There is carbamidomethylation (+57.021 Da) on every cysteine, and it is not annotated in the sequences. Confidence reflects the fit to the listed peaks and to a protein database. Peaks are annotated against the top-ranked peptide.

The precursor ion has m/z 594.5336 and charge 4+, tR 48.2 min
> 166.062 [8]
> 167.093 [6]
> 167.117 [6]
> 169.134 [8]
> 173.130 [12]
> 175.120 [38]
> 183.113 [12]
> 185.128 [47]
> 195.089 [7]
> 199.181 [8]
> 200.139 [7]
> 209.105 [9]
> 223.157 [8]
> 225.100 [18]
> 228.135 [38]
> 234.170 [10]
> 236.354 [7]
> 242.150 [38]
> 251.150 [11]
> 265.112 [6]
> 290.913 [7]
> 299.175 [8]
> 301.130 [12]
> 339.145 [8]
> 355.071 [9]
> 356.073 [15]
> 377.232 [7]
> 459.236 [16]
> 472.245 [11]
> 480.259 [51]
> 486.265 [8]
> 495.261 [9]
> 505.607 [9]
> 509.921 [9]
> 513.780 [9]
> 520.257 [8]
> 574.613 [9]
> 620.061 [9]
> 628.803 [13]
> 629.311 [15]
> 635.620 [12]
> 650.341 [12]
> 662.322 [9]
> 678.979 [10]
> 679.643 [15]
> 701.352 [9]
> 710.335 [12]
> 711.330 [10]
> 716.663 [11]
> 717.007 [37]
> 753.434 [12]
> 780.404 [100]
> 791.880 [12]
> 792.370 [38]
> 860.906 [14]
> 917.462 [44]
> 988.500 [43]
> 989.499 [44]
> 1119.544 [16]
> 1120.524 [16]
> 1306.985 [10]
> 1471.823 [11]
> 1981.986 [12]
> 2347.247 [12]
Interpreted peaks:
* 175.12 = y1 +R
* 480.26 = y4 +FAS
* 780.40 = y7 +GKD
* 917.46 = y8 +H
* 459.24 = y8 2+
* 988.50 = y9 +A
* 710.34 = y12 2+ +YHM
* 678.98 = y17 3+
* 716.66 = y18 3+ +L
* 228.14 = b2 +(+43.01)-AL
* 628.80 = b10 2+
* 200.14 = a2
* 339.15 = int. NSH
* 989.50 = y9 isotope
Top hit: (+43.01)-ALLNNSHYYHMAHGKDFASR
Estimated confidence: 99%
Modifications: carbamylation on the N-terminus
Molecular formula: C104H151N33O30S
Theoretical neutral mass: 2374.1025 Da
Precursor error: +1.2 ppm
Matched intensity: 41%
Backbone bonds with an ion: 9 of 19
From protein: Dihydrolipoyl dehydrogenase, mitochondrial (DLD, P09622)
Protein's organism: Homo sapiens
Measured neutral mass: 2374.105 Da
Order not shown by the fragments: A1-L2, N4-Y8, Y9-H10, G14-D16, F17-S19

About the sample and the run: Organism(s): Homo sapiens. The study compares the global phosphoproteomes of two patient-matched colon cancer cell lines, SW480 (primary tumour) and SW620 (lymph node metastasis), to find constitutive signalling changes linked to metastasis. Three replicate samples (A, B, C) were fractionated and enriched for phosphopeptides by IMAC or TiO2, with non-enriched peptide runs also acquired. Sample conditions: material: cultured colon cancer cells; method: Q Exactive LC-MS/MS. Digestion enzyme: trypsin. The fragmentation method was HCD.